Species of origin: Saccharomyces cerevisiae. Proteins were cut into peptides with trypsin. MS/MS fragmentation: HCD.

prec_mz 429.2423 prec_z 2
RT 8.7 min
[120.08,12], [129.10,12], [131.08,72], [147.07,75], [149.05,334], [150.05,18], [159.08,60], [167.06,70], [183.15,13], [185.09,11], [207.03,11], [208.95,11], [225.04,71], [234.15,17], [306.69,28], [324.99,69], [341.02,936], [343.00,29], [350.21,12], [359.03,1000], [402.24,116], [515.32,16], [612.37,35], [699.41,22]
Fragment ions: 129.10 y1-H2O, 131.08 a2, 159.08 b2, 234.15 y2, 306.69 y6²⁺, 350.21 y7²⁺, 402.24 y4, 515.32 y5, 612.37 y6, 699.41 y7
Peptide candidates:
  SASPLPASK (0.90)
Modifications: none | Calculated mass: 856.4654 Da | Mass error: +5.4 ppm | Intensity explained: 13% | Cleavages seen: 5 of 8 | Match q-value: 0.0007 | Source protein: Acetolactate synthase catalytic subunit, mitochondrial (ILV2, P07342) | Protein's organism: Saccharomyces cerevisiae | Measured neutral mass: 856.470 Da